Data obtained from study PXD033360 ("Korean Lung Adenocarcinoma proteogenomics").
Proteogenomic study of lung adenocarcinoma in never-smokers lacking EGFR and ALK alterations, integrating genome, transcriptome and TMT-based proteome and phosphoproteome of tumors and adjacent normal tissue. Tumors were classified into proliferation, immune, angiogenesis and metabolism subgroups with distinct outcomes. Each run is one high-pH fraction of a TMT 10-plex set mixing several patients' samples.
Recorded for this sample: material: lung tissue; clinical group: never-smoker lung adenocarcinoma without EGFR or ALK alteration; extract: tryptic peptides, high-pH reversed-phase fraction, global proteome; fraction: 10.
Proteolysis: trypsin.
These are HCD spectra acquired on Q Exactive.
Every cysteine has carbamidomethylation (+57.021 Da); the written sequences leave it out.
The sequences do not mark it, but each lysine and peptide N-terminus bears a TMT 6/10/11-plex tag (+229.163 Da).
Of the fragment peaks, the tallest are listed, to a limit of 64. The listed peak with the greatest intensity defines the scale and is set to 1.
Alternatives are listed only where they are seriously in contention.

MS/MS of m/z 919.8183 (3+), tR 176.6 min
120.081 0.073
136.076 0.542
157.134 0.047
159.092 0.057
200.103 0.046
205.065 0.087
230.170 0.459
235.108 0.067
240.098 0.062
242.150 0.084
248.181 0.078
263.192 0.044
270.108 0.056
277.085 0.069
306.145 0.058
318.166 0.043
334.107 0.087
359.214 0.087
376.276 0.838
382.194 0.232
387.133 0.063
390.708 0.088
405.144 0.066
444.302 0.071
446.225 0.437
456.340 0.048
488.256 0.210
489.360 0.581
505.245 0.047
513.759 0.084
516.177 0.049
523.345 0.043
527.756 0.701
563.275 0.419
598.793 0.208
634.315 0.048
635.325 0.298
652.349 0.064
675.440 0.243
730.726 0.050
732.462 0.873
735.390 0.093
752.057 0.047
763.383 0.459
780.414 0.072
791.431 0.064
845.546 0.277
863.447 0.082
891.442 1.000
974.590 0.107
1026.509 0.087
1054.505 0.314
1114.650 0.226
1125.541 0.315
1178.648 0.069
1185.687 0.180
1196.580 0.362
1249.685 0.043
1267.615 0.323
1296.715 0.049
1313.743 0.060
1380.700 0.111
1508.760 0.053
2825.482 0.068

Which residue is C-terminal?
Lysine [K].

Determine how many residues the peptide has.
20 residues in total.

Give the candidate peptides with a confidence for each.
EEFQQYAAALQAGM[Oxidation]EIGWLK, almost certain

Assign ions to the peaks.
- 376.276: y1+
- 489.360: y2+
- 675.440: y3+
- 732.462: y4+
- 845.546: y5+
- 974.590: y6+
- 1178.648: y8+
- 1249.685: y9+
- 359.214: b1+
- 488.256: b2+
- 635.325: b3+
- 763.383: b4+
- 891.442: b5+
- 1054.505: b6+
- 1125.541: b7+
- 1196.580: b8+
- 1267.615: b9+
- 1380.700: b10+
- 1508.760: b11+
- 1114.650: y8-CH4SO+
- 1185.687: y9-CH4SO+
- 1313.743: y10-CH4SO+
- 735.390: a4+
- 863.447: a5+
- 1026.509: a6+
- 200.103: QA internal
- 205.065: GM[Oxidation] internal
- 235.108: YA internal
- 242.150: LQ internal
- 277.085: M[Oxidation]E internal
- 306.145: YAA internal
- 334.107: GM[Oxidation]E internal
- 405.144: AGM[Oxidation]E internal
- 120.081: immonium F
- 136.076: immonium Y
- 159.092: immonium W
- 230.170: whole tag

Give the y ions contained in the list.
y1, y2, y3, y4, y5, y6, y8 and y9.

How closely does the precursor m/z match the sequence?
The m/z calculates to 919.8156, so the error is +2.9 ppm.

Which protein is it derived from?
Quinone oxidoreductase (CRYZ, Q08257), residues 277 to 296.